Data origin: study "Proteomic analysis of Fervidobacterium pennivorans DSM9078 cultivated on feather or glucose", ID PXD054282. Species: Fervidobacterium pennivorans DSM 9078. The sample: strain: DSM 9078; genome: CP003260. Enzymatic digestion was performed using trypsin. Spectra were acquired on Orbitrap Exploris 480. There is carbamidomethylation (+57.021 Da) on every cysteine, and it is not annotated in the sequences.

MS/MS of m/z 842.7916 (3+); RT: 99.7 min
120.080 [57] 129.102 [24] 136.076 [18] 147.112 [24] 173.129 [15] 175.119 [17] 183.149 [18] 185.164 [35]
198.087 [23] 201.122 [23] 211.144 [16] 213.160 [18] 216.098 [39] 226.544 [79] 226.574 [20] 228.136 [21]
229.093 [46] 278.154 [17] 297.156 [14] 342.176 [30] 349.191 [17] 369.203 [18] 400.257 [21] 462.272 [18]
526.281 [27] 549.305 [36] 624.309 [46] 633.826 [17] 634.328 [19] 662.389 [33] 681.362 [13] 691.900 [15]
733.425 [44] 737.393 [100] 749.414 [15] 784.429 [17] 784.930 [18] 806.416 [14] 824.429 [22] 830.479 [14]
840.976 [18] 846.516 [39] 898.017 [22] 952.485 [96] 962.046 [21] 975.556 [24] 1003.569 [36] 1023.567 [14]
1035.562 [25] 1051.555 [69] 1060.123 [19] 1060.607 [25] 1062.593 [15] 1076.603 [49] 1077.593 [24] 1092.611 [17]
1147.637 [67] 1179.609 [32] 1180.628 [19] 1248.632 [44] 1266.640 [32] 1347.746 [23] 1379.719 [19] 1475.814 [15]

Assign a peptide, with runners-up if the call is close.
[-17.0265]-QRQEVISQVQSIATEIAISLAMK (firm)

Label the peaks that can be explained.
y1+ at 147.112 | y2+ at 278.154 | y3+ at 349.191 | y4+ at 462.272 | y5+ at 549.305 | y6+ at 662.389 | y7+ at 733.425 | y8+ at 846.516 | y9+ at 975.556 | y10+ at 1076.603 | y11+ at 1147.637 | y13+ at 1347.746 | y14+ at 1475.814 | b5+ at 624.309 | b6+ at 737.393 | b6++ at 369.203 | b7+ at 824.429 | b8+ at 952.485 | b9+ at 1051.555 | b9++ at 526.281 | b10+ at 1179.609 | b11+ at 1266.640 | b11++ at 633.826 | b12+ at 1379.719 | y1-H2O+ at 129.102 | b7-H2O+ at 806.416 | b11-H2O+ at 1248.632 | b12-H2O++ at 681.362 | int. IS-CO at 173.129 | int. VI-CO at 185.164 | int. SQ-H2O at 198.087 | int. IS at 201.122 | int. VI at 213.160 | int. SQ at 216.098 | int. QV at 228.136 | b11++ M+1 at 634.328

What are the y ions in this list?
y1, y2, y3, y4, y5, y6, y7, y8, y9, y10, y11, y13 and y14.